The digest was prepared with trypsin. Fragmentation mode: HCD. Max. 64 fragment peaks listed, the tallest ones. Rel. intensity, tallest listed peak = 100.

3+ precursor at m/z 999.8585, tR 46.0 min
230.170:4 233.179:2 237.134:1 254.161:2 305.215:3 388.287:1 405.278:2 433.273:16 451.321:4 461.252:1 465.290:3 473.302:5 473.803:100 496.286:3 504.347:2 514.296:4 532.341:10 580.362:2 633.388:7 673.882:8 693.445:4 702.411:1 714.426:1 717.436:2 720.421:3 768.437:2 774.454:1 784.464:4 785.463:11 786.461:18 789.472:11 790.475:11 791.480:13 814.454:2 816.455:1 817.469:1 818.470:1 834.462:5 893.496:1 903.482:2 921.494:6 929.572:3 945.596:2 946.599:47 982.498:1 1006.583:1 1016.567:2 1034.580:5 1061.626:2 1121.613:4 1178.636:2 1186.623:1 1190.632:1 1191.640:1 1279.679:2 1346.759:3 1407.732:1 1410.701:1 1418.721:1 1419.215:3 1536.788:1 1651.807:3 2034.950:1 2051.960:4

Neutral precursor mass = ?
A neutral mass of 2996.554 Da follows from (m/z − 1.00728) × 3.

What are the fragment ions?
451.32: y1 +K(tmtpro), 580.36: y2 +E, 693.45: y3 +L, 946.60: y5 +PR, 473.80: y5 2+, 1061.63: y6 +D, 1346.76: y9 +GLD, 673.88: y9 2+, 982.50: y15 2+, 433.27: b1 +(tmtpro)-Q, 532.34: b2 +V, 633.39: b3 +T, 720.42: b4 +S, 834.46: b5 +N, 921.49: b6 +S, 1034.58: b7 +L, 1121.61: b8 +S, 1178.64: b9 +G, 1279.68: b10 +T, 1407.73: b11 +Q, 1536.79: b12 +E, 1651.81: b13 +D, 2051.96: b17, 929.57: y5-NH3, 465.29: y5-NH3 2+, 702.41: b4-H2O, 816.46: b5-H2O, 903.48: b6-H2O, 1016.57: b7-H2O, 2034.95: b17-NH3, 405.28: a1, 504.35: a2, 893.50: a6, 1006.58: a7, 254.16: PR internal, 496.29: PRLE internal, 305.22: intact tag

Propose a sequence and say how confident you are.
1) (tmtpro)-QVTSNSLSGTQEDGLDDPRLEK(tmtpro) (confidence 0.99)